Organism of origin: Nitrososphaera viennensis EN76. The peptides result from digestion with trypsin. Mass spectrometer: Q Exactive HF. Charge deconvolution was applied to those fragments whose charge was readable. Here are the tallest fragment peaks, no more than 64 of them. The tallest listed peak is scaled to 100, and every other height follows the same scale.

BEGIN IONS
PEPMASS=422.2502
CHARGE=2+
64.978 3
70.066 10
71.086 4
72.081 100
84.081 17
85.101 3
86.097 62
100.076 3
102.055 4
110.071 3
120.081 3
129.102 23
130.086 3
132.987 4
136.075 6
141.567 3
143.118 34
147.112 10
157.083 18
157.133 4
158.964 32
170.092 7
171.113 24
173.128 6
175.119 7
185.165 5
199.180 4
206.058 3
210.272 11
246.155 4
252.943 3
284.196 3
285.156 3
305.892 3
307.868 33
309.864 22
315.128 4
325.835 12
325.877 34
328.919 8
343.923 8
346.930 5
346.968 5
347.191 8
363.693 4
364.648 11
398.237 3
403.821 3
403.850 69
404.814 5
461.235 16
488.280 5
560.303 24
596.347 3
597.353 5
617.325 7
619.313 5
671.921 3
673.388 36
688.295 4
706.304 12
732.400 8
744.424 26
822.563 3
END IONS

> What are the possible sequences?
VAIVNAEK
How sure: very high

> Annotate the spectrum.
147.112 → y1 +K
347.191 → y3 +AE
461.235 → y4 +N
560.303 → y5 +V
673.388 → y6 +I
744.424 → y7 +A
171.113 → b2 +VA
284.196 → b3 +I
129.102 → y1-H2O
130.086 → y1-NH3
143.118 → a2
285.156 → int VNA
315.128 → int NAE
398.237 → int AIVN
72.081 → imm V
84.081 → imm K-NH3
86.097 → imm L/I
102.055 → imm E

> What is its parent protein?
Large ribosomal subunit protein uL13 (rpl13p, A0A060HEZ5), residues 39 to 46.